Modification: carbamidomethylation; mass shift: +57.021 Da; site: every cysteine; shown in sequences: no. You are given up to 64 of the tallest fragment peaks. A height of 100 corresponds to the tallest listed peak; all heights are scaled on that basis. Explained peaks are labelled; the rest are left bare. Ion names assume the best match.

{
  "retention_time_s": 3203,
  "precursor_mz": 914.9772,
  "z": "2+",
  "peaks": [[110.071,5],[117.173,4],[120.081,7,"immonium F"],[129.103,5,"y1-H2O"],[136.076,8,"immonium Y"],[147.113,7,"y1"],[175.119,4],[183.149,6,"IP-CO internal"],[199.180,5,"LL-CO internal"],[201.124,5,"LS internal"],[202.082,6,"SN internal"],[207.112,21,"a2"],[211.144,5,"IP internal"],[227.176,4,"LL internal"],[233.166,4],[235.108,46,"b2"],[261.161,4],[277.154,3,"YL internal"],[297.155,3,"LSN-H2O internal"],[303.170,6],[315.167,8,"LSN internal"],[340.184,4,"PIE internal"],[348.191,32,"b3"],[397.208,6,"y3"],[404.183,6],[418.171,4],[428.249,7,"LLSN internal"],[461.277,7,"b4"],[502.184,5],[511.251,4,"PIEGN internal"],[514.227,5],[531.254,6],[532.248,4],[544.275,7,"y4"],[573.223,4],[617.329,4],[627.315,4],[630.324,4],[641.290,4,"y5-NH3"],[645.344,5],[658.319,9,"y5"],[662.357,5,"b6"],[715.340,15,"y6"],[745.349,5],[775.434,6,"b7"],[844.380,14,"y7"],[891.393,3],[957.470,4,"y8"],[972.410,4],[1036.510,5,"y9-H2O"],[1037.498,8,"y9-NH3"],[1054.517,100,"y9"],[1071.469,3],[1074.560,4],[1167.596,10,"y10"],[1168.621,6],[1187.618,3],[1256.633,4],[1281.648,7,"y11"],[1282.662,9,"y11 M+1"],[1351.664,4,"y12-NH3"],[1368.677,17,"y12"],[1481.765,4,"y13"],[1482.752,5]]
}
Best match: AYLLSNIPIEGNFSYK - confident, 99%
Theoretical neutral mass: 1827.9407 Da
Explained intensity: 79%
From protein: Prolactin-inducible protein homolog (PIP, F1MCV8)
Position in protein: 71-86
Residues whose order the peaks leave open: A1-Y2, S14-Y15

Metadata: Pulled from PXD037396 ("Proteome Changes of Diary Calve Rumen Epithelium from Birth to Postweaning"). Taxonomy: Bos taurus. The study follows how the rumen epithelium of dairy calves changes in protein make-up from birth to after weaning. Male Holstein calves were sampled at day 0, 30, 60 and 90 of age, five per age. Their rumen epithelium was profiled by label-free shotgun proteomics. Experimental condition: strain: Holstein; material: rumen epithelium. Proteolytic enzyme: trypsin. The measurements used Q Exactive HF as the mass spectrometer and HCD for fragmentation.